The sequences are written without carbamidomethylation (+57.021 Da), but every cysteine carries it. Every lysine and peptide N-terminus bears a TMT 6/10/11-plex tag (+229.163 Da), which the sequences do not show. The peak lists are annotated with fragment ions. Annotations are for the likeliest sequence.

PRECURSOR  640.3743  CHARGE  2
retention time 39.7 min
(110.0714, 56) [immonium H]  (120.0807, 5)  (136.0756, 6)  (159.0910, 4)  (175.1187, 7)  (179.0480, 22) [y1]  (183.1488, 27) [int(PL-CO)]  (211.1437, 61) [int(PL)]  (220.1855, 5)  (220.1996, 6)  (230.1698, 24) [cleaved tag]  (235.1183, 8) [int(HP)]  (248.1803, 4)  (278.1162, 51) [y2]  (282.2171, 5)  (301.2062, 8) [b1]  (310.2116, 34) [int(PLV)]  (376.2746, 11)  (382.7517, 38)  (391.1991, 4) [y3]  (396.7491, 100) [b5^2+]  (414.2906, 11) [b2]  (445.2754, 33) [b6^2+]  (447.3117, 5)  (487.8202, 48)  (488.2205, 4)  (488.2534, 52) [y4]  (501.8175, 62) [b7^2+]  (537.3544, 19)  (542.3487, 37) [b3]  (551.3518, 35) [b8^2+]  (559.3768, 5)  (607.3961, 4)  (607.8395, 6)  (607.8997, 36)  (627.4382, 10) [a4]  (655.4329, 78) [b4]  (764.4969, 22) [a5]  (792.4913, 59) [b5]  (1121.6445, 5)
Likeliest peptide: AIQLHPLVC, high
Modified residues: only the fixed ones | Calculated monoisotopic mass: 1278.7321 Da | Precursor mass error: +1.5 ppm | Explained intensity: 78% | Bond coverage: 8 of 8 | Observed mass: 1278.734 Da

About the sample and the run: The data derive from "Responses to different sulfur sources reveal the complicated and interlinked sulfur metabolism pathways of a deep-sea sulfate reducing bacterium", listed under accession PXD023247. The sample under study is from Oceanidesulfovibrio marinus. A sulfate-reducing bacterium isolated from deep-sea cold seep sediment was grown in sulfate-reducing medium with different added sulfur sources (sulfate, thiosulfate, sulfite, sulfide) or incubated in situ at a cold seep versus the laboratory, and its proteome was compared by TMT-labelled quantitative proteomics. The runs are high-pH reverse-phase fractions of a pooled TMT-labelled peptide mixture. Conditions of this sample: run type: fraction series; strain: CS1; material: cells. Proteolysis: trypsin. Fragmentation was carried out by HCD, with Q Exactive Plus as the instrument.